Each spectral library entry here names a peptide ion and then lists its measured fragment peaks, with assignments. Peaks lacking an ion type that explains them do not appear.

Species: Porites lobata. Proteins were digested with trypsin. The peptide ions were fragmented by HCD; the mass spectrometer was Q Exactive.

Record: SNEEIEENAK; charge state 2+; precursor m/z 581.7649
84.045 8 imm E-H2O
86.097 19 imm L/I
87.056 5 imm N
102.055 18 imm E
129.102 17 y1-H2O
130.086 10 y1-NH3
147.113 20 y1
174.087 13 a2
184.071 5 b2-H2O
185.056 41 b2-NH3
202.082 100 b2
215.139 3 int(EI-CO)
218.150 10 y2
241.082 15 int(EE-H2O)
243.134 6 int(EI)
244.093 7 int(NE)
259.092 17 int(EE)
313.114 6 b3-H2O
314.098 31 b3-NH3
315.166 6 y3-NH3
331.124 20 b3
332.193 25 y3
352.183 7 y6++
354.166 6 int(EEI-H2O)
355.124 8 int(NEE-H2O)
372.176 6 int(EEI)
373.135 13 int(NEE)
443.141 15 b4-NH3
443.224 6 y4-H2O
460.167 9 b4
461.235 25 y4
555.240 5 b5-H2O
572.268 17 y5-H2O
573.251 6 b5
590.278 61 y5
703.361 59 y6
814.393 11 y7-H2O
832.404 39 y7
943.433 6 y8-H2O
961.446 30 y8
Est. probability: 0.99

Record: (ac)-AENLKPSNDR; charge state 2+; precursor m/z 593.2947
84.045 5 imm E-H2O
84.081 12 imm K-NH3
86.097 23 imm L/I
102.055 14 imm E
114.055 14 b1
175.119 36 y1
243.097 23 b2
290.145 6 y2
357.140 45 b3
358.687 6 y6++
470.225 10 b4
472.253 10 y8++
536.774 7 y9++
588.273 100 y5
716.367 24 y6
829.453 7 y7
Est. probability: 0.99

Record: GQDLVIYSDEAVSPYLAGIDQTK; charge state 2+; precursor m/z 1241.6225
186.087 12 b2
201.124 6 int(DL-CO)
213.159 8 int(LV)
229.118 20 int(DL)
244.093 7 int(QD)
248.160 7 y2
284.087 6 b3-NH3
301.114 41 b3
328.186 33 int(DLV)
358.208 5 y3-H2O
376.219 11 y3
386.203 16 a4
397.172 6 b4-NH3
414.199 30 b4
441.271 15 int(DLVI)
485.272 17 a5
491.246 32 y4
495.256 8 b5-H2O
496.236 7 b5-NH3
513.267 42 b5
598.356 6 a6
604.333 10 y5
609.324 6 b6-NH3
626.353 14 b6
661.351 51 y6
732.388 40 y7
789.413 9 b7
845.474 20 y8
1008.535 6 y9
1105.589 67 y10
1175.602 5 y11-NH3
1191.554 8 b11
1192.622 100 y11
1291.694 33 y12
1362.729 25 y13
1473.756 4 y14-H2O
1491.766 14 y14
1606.795 18 y15
1693.830 43 y16
1838.881 5 y17-H2O
1856.893 43 y17
1969.974 24 y18
2069.051 6 y19
Est. probability: 0.99

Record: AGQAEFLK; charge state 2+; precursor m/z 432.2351
84.045 18 imm E-H2O
84.081 13 imm K-NH3
86.097 50 imm L/I
101.071 100 a2
102.055 5 imm E
120.081 30 imm F
129.066 60 b2
129.102 22 y1-H2O
130.086 20 y1-NH3
147.113 47 y1
183.076 6 int(AE-H2O)
186.087 18 int(GQ)
201.087 8 int(AE)
229.130 3 a3
240.098 3 b3-NH3
242.186 3 y2-H2O
257.124 12 b3
260.197 20 y2
277.118 3 int(EF)
348.155 13 int(AEF)
359.200 29 y6-H2O++
368.205 2 y6++
388.203 7 y7-NH3++
407.265 23 y3
518.296 3 y4-H2O
536.309 9 y4
607.345 32 y5
718.377 9 y6-NH3
735.401 5 y6
775.398 2 y7-NH3
792.425 5 y7
Est. probability: 0.99

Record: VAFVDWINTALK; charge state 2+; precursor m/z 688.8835
120.081 100 imm F
129.102 9 y1-H2O
130.086 4 y1-NH3
143.118 26 a2
147.112 8 y1
159.092 29 imm W
171.113 39 b2
191.118 6 int(AF-CO)
219.113 7 int(AF)
219.149 41 int(FV-CO)
228.134 3 int(IN)
247.144 14 int(FV)
260.197 4 y2
274.119 3 int(DW-CO)
302.113 4 int(DW)
318.181 34 b3
331.235 5 y3
362.170 9 int(FVD)
401.181 2 int(VDW)
415.196 3 int(DWI)
432.282 5 y4
433.208 4 int(AFVD)
546.325 16 y5
659.408 18 y6
845.487 23 y7
960.514 55 y8
1059.582 20 y9
1206.650 11 y10
1277.684 5 y11
Est. probability: 0.99

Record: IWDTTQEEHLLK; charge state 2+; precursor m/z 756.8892
129.102 17 y1-H2O
130.086 15 y1-NH3
147.113 30 y1
159.092 40 imm W
199.071 6 int(DT-H2O)
199.180 6 int(LL-CO)
217.082 8 int(DT)
227.175 6 int(LL)
260.197 22 y2
272.176 77 a2
300.171 56 b2
302.113 19 int(WD)
373.280 9 y3
403.161 6 int(WDT)
415.197 28 b3
510.340 18 y4
607.308 13 y10++
639.383 13 y5
691.342 11 y11-H2O++
691.834 18 y11-NH3++
700.345 30 y11++
748.380 8 p-NH3++
768.425 16 y6
879.459 9 y7-NH3
896.483 14 y7
997.530 28 y8
1098.578 37 y9
1140.496 7 b9
1195.587 11 y10-H2O
1213.606 100 y10
1253.581 11 b10
1366.665 5 b11
1399.684 9 y11
Est. probability: 0.99